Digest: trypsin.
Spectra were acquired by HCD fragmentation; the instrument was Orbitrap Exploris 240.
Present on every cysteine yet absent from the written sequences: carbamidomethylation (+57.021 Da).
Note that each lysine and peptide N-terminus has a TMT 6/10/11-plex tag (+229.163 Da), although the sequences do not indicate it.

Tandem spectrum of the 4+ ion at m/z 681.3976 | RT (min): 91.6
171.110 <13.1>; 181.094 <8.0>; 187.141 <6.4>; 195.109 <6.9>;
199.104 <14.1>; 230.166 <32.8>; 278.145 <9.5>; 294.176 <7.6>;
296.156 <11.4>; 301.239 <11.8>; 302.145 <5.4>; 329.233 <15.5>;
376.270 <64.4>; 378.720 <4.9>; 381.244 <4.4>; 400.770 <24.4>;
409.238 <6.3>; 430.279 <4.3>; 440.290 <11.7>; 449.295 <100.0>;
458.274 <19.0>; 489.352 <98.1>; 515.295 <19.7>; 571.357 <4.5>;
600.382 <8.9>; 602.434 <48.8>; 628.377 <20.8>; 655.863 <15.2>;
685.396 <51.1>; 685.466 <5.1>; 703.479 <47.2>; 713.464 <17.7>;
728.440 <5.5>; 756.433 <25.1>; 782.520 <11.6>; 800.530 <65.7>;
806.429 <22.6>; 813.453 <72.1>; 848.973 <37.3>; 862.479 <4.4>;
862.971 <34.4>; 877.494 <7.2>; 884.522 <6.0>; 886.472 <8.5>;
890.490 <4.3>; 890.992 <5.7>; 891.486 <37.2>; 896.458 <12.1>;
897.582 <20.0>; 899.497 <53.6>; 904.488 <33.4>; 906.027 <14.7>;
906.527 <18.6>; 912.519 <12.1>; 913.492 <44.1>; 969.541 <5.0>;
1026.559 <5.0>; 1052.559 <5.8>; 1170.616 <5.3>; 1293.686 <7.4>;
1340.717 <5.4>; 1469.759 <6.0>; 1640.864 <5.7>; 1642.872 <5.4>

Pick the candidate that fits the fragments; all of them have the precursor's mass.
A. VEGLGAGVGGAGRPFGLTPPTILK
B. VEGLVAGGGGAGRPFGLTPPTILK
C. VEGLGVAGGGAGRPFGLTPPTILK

Option A. b and y ions matched to peaks: 23 for A, 20 for B and 21 for C.

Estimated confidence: 99%
Fragment ions: y(1) 376.27; y(2) 489.35; y(3) 602.43; y(4) 703.48; y(5) 800.53; y(5)++ 400.77; y(6) 897.58; y(6)++ 449.30; y(16)++ 906.03; b(1) 329.23; b(2) 458.27; b(3) 515.30; b(4) 628.38; b(5) 685.40; b(6) 756.43; b(7) 813.45; b(8) 912.52; b(9) 969.54; b(10) 1026.56; b(13)++ 655.86; b(16)++ 806.43; b(17)++ 862.97; b(18)++ 913.49; y(4)-H2O 685.47; y(5)-H2O 782.52; y(6)-H2O++ 440.29; b(13)-NH3 1293.69; b(18)-H2O++ 904.49; b(21)-NH3++ 1052.56; a(1) 301.24; a(2) 430.28; a(4) 600.38; a(6) 728.44; a(8) 884.52; int. GL 171.11; int. TP-H2O 181.09; int. PP 195.11; int. TP 199.10; int. TPP-H2O 278.15; int. TPP 296.16; int. PFG 302.15; int. LTPP 409.24; intact tag 230.17; y(16)++ isotope 906.53